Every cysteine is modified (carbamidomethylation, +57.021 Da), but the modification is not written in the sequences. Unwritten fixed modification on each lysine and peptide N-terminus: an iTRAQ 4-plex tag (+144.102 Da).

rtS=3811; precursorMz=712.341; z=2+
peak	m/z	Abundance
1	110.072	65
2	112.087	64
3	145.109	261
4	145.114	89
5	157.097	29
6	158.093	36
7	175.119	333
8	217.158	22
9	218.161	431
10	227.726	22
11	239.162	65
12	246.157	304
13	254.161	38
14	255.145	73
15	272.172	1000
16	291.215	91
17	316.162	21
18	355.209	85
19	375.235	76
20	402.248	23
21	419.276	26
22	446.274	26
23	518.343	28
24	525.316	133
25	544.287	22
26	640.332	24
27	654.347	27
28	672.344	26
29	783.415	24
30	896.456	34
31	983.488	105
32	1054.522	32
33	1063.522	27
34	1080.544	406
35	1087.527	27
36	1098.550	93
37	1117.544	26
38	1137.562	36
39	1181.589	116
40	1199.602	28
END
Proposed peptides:
1) TPSNGAEGLT(ph)PR, high
Modified residues: phosphorylation on T10
Calculated mass: 1422.6626 Da
Share of listed intensity explained: 78%
Bonds covered: 5 of 11
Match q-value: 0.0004
Observed mass: 1422.667 Da
Order taken from the database: P2-N4, G5-A6, E7-T10
Annotated peaks: 112.087 = imm(R-NH3); 145.109 = whole tag; 158.093 = y(1)-NH3; 175.119 = y(1); 218.161 = a(1); 246.157 = b(1); 254.161 = y(2)-H2O; 255.145 = y(2)-NH3; 272.172 = y(2); 355.209 = y(3)-H3PO4; 402.248 = a(3); 525.316 = y(5)-H3PO4; 544.287 = b(4); 672.344 = b(6); 896.456 = y(9)-H3PO4; 983.488 = y(10)-H3PO4; 1054.522 = b(10)-H3PO4; 1080.544 = y(11)-H3PO4

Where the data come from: Source organism: Mus musculus. Sample details: material: primary astrocytes; extract: singly phosphorylated peptides; fraction: 2. For digestion, trypsin was used. Instrument | Q Exactive.